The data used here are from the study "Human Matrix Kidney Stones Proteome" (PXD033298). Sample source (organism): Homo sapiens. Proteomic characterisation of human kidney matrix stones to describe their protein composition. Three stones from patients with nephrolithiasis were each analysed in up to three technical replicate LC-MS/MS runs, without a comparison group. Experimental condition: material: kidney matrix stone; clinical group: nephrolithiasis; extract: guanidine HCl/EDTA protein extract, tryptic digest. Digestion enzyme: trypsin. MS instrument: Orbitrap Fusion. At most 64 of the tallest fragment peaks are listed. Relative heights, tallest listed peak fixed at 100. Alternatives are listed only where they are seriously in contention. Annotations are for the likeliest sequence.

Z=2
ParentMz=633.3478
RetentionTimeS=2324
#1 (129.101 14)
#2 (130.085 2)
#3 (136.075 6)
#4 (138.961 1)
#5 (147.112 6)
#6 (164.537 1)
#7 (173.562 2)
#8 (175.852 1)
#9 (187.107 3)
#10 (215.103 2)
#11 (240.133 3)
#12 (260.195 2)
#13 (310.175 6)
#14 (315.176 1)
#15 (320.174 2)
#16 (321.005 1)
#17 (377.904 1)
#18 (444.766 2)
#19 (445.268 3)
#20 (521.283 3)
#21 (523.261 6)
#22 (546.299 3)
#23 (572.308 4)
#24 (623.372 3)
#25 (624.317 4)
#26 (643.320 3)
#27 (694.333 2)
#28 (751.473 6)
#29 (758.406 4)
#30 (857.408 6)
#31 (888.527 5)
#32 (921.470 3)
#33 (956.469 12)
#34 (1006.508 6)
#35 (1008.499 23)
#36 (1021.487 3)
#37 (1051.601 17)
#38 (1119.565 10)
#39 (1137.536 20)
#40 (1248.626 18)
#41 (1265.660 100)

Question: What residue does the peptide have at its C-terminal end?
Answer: The residue is lysine (K).

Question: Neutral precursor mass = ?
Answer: 1264.681 Da. Working: subtract the proton mass 1.00728 from the m/z, then multiply by 2.

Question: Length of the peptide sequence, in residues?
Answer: Number of residues: 10.

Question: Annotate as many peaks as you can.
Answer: 147.112 = y1 +K; 260.195 = y2 +I; 623.372 = y5 +YSL; 751.473 = y6 +K; 888.527 = y7 +H; 444.766 = y7 2+; 1051.601 = y8 +Y; 215.103 = b2 +DV; 643.320 = b5 +YHK; 1006.508 = b8 +YSL; 1119.565 = b9 +I; 129.101 = y1-H2O; 130.085 = y1-NH3; 187.107 = a2; 136.075 = imm. Y

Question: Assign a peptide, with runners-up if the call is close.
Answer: DVYHKYSLIK
Certainty: confident
Could also be: nothing close

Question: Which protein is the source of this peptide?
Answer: Protein S100-A8 (S100A8, P05109), residues 14 to 23.

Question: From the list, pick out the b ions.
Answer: b2, b5, b8 and b9.

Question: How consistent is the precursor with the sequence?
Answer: Error in ppm: -0.4 (calculated m/z 633.3481).

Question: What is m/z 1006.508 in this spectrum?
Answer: The identity of the m/z 1006.508 peak is b8: the first 8 residues (DVYHKYSL), charge 1+.